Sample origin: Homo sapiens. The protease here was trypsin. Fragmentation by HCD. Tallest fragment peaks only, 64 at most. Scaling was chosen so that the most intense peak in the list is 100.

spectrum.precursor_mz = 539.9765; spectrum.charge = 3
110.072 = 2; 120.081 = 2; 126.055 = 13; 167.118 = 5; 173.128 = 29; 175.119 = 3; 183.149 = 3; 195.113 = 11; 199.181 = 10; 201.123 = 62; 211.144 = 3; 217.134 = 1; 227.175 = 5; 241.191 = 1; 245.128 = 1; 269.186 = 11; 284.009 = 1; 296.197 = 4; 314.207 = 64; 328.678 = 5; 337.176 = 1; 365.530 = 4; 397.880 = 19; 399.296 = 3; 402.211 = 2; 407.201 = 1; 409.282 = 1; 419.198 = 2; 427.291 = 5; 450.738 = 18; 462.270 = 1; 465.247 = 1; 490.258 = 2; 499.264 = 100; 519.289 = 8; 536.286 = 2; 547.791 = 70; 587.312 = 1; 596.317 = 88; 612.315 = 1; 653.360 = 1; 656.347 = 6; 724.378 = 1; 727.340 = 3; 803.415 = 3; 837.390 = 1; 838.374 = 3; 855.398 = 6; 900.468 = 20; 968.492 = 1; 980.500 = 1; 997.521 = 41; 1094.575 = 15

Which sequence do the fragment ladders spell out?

The precursor m/z of 539.9765 at charge 3+ translates to a neutral mass of 1616.908 Da.

Here is the y series, read from the C-terminus and starting from water plus a proton (19.018):
y1 175.119: +156.101 = R
y ion 462.270: +287.151 = a gap (could be M + R, in either order)
y ion 519.289: +57.019 = G
y ion 656.347: +137.058 = H
y ion 803.415: +147.068 = F
y ion 900.468: +97.053 = P
y ion 997.521: +97.053 = P
y ion 1094.575: +97.054 = P
Delta mass, final y ion to intact peptide (MH+): 523.34 = residues not identified by this step

b-ion series, N-terminus onward, starting at 1.007 (a proton):
b2 201.123: +200.116 = a gap (could be L/I + S, or T + V, in either order)
b3 314.207: +113.084 = L/I
b4 427.291: +113.084 = L/I

Given the precursor mass, the b ion at 427.291 and the y ion at 1094.575 break bonds that are 97.06 apart: P

That gives [200.116]LLPPPPFHG[287.151]R; these steps do not settle the rest. Leu and Ile weigh the same, so both are written L.

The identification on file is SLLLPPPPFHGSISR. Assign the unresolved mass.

200.116 = SL (calculated 200.116)
287.151 = SIS (calculated 287.148)
The peptide's calculated mass is 1616.904 Da.

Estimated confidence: 99%
Assigned peaks: 499.264 (y_9++) | 596.317 (y_11++) | 547.791 (y_10++) | 314.207 (b_3) | 201.123 (b_2) | 997.521 (y_9) | 173.128 (a_2) | 900.468 (y_8) | 450.738 (y_8++) | 1094.575 (y_10) | 195.113 (internal PP) | 199.181 (internal LL-CO) | 519.289 (y_5) | 656.347 (y_6) | 167.118 (internal PP-CO) | 227.175 (internal LL) | 328.678 (y_6++) | 427.291 (b_4) | 296.197 (b_3-H2O) | 803.415 (y_7) | 183.149 (internal LP-CO) | 175.119 (y_1) | 399.296 (a_4) | 211.144 (internal LP) | 490.258 (y_9-H2O++) | 110.072 (immonium H) | 402.211 (y_7++) | 536.286 (internal PPPPF) | 120.081 (immonium F) | 980.500 (y_9-NH3) | 587.312 (y_11-H2O++) | 245.128 (y_2-NH3) | 462.270 (y_4) | 409.282 (b_4-H2O)